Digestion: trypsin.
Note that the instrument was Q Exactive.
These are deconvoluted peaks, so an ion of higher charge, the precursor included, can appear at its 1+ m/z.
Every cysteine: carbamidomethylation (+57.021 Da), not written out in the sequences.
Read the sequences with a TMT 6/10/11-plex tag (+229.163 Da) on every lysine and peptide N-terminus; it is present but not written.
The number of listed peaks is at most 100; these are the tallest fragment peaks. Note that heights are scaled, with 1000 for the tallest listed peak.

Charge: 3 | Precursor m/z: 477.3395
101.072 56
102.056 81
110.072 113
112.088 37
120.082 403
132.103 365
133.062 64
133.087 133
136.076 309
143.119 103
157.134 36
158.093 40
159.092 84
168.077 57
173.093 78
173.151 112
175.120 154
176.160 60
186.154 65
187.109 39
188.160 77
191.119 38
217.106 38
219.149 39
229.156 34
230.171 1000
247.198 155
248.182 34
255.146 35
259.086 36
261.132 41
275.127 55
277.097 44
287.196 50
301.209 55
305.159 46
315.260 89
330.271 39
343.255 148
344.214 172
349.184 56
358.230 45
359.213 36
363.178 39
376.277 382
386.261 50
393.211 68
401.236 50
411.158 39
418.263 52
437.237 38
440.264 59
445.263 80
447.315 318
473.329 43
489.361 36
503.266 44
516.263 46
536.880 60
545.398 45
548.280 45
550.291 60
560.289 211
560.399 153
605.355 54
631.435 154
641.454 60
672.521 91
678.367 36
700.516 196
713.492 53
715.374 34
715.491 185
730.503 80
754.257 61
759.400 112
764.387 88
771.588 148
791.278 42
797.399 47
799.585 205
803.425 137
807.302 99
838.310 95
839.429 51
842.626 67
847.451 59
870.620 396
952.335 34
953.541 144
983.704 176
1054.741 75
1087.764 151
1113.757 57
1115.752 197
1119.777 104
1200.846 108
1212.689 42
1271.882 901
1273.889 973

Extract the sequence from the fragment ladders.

The 3+ precursor at m/z 477.3395 corresponds to a neutral mass of 1428.997 Da.

y series | from C-terminus | start H2O + H+ (19.018):
y1 376.277: +357.259 = K(+229.16)
y2 447.315: +71.038 = A
y3 560.399: +113.084 = L/I
y4 631.435: +71.036 = A
y5 730.503: +99.068 = V
y6 1087.764: +357.261 = K(+229.16)
How far from the last y ion to MH+? 342.24 = L/I with the terminal +229.16

b ladder (N-terminus first), start = proton (1.007):
b1 343.255: +342.248 = L/I with the terminal +229.16
b2 700.516: +357.261 = K(+229.16)
b3 799.585: +99.069 = V
b4 870.620: +71.035 = A
b5 983.704: +113.084 = L/I
b6 1054.741: +71.037 = A
End of the b ladder to MH+ - H2O: 357.25 = K(+229.16)

Sequence matched: LKVAIAK (theoretical mass 1429.000 Da). Telling L from I takes more than these masses.

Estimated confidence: secure, 99%
Marked peaks: 230.171 -> intact tag; 315.260 -> a1; 343.255 -> b1; 376.277 -> y1; 447.315 -> y2; 560.399 -> y3; 631.435 -> y4; 641.454 -> int(KVAI); 672.521 -> a2; 700.516 -> b2; 730.503 -> y5; 771.588 -> a3; 799.585 -> b3; 842.626 -> a4; 870.620 -> b4; 983.704 -> b5; 1054.741 -> b6; 1087.764 -> y6